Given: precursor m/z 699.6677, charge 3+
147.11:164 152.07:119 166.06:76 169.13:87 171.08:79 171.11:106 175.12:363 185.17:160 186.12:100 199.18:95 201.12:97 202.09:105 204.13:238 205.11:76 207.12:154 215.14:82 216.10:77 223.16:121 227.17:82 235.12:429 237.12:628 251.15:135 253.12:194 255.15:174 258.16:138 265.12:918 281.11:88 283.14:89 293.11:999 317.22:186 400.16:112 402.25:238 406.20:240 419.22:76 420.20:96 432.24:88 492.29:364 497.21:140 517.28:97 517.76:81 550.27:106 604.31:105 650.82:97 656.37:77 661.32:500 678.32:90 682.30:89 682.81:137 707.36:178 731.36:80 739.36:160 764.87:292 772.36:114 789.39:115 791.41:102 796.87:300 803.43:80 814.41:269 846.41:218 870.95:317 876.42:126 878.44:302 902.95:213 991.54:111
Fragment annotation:
m/z 175.12: y1
m/z 517.76: y8^2
m/z 682.81: y11^2
m/z 739.36: y12^2
m/z 796.87: y13^2
m/z 846.41: y14^2
m/z 902.95: y15^2
m/z 293.11: b2
m/z 406.20: b3
m/z 258.16: y2-CH4SO
m/z 650.82: y11-CH4SO^2
m/z 707.36: y12-CH4SO^2
m/z 764.87: y13-CH4SO^2
m/z 814.41: y14-CH4SO^2
m/z 870.95: y15-CH4SO^2
m/z 265.12: a2
Matches:
#1 YELVDISQDNALREEM[Oxidation]R: 0.90
Elemental formula: C87H141N25O33S | Monoisotopic mass: 2095.9844 Da | Backbone bonds with an ion: 7 of 16 | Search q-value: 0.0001 | Source protein: SH3 domain-binding glutamic acid-rich-like protein 3 (SH3BGRL3, H0YS03) | Organism: Taeniopygia guttata | Neutral mass: 2095.981 Da
Probable second peptide in the scan: HILQPVDNSTISLQMGTNK [z=3] - y1 147.11, b2 251.15, y4 419.22, b4 492.29, y5 550.27, y6 678.32, y7 791.41, y8 878.44

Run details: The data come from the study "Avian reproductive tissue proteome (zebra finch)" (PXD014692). The sample was taken from Taeniopygia guttata. Proteolysis: trypsin. Instrument used: Q Exactive. Fragmentation used: HCD.